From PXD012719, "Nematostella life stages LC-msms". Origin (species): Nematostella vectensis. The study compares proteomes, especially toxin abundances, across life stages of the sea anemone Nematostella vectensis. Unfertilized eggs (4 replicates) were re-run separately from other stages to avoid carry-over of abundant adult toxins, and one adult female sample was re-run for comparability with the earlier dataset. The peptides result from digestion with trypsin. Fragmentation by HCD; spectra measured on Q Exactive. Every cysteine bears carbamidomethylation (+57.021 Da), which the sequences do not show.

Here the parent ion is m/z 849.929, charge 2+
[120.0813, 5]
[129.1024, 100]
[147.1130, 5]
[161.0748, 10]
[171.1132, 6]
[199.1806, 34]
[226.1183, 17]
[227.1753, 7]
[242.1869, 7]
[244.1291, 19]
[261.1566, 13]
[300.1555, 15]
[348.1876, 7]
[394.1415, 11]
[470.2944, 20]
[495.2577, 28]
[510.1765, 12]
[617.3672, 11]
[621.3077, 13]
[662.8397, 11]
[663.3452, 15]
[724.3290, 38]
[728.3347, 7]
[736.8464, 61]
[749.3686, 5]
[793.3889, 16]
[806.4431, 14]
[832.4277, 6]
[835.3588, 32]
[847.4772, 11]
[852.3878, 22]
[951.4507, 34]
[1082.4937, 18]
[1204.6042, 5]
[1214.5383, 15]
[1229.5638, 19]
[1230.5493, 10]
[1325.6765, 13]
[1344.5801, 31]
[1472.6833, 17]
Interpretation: IIKDFMVQGGDFSNK (high, 99%)
PTMs: none | Chemical formula: C76H119N19O23S | Bonds covered: 12 of 14 | From protein: Peptidyl-prolyl cis-trans isomerase D (NEMVEDRAFT_v1g103092, A7S3C4) | Residues: 76-90 | Protein's organism: Nematostella vectensis | Precursor neutral mass: 1697.843 Da
Peak identities: y1 +K at 147.1130; y2 +N at 261.1566; y3 +S at 348.1876; y4 +F at 495.2577; y7 +GGD at 724.3290; y8 +Q at 852.3878; y9 +V at 951.4507; y10 +M at 1082.4937; y11 +F at 1229.5638; y12 +D at 1344.5801; y13 +K at 1472.6833; y13 2+ at 736.8464; y14 2+ +I at 793.3889; b2 +II at 227.1753; b4 +KD at 470.2944; b5 +F at 617.3672; b7 +MV at 847.4772; b11 at 1204.6042; y1-H2O at 129.1024; y2-NH3 at 244.1291; y8-NH3 at 835.3588; y13-NH3 2+ at 728.3347; a2 at 199.1806; int IK at 242.1869; int DFM at 394.1415; immonium F at 120.0813